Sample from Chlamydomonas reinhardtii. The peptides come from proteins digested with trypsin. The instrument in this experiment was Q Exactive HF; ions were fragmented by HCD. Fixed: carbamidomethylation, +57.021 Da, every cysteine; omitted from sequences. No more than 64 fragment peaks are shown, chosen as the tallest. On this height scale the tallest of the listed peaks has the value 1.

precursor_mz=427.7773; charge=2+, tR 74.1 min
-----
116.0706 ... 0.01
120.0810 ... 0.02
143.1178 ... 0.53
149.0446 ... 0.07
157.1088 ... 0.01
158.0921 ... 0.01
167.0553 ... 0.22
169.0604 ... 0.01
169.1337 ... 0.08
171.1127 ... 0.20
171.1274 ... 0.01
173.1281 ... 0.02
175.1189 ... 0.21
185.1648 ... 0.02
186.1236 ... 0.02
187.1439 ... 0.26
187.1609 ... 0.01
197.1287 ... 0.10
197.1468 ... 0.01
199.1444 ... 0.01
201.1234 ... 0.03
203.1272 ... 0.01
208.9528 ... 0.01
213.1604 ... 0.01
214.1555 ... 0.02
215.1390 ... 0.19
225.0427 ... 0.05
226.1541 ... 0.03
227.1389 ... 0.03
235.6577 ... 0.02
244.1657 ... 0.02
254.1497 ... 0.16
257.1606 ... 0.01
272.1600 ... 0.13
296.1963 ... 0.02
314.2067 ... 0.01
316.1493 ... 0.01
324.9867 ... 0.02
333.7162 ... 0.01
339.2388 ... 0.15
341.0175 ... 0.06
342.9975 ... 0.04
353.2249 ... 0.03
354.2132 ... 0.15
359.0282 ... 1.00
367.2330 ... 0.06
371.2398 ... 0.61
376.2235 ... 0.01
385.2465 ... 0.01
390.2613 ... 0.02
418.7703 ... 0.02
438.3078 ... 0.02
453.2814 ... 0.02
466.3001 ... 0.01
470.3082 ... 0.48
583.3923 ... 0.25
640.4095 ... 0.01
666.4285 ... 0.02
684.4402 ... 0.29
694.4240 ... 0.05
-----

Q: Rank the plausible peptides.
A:
  GLTLVPVR [99%]

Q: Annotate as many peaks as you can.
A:
m/z 143.1178: a2+
m/z 157.1088: y1-H2O+
m/z 158.0921: y1-NH3+
m/z 169.1337: VP-CO internal
m/z 171.1127: b2+
m/z 175.1189: y1+
m/z 185.1648: LV-CO internal
m/z 187.1439: LT-CO internal
m/z 197.1287: VP internal
m/z 213.1604: LV internal
m/z 215.1390: LT internal
m/z 235.6577: y4++
m/z 244.1657: a3+
m/z 254.1497: b3-H2O+
m/z 257.1606: y2-NH3+
m/z 272.1600: b3+
m/z 296.1963: VPV internal
m/z 314.2067: TLV internal
m/z 333.7162: y6-H2O++
m/z 354.2132: y3-NH3+
m/z 367.2330: b4-H2O+
m/z 371.2398: y3+
m/z 385.2465: b4+
m/z 390.2613: y7-H2O++
m/z 418.7703: precursor-H2O++
m/z 453.2814: y4-NH3+
m/z 466.3001: b5-H2O+
m/z 470.3082: y4+
m/z 583.3923: y5+
m/z 666.4285: y6-H2O+
m/z 684.4402: y6+

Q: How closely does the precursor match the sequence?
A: Compared with the calculated m/z (427.7765), the error amounts to +1.8 ppm.

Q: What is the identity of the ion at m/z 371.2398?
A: That peak, m/z 371.2398, is y3+: the last 3 residues (PVR), charge 1+.

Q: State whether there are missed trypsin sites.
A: None.

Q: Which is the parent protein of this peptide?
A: Kinesin-like protein KLP1 (KLP1, P46870), residues 175 to 182; it is shared, with other genes numbering 1.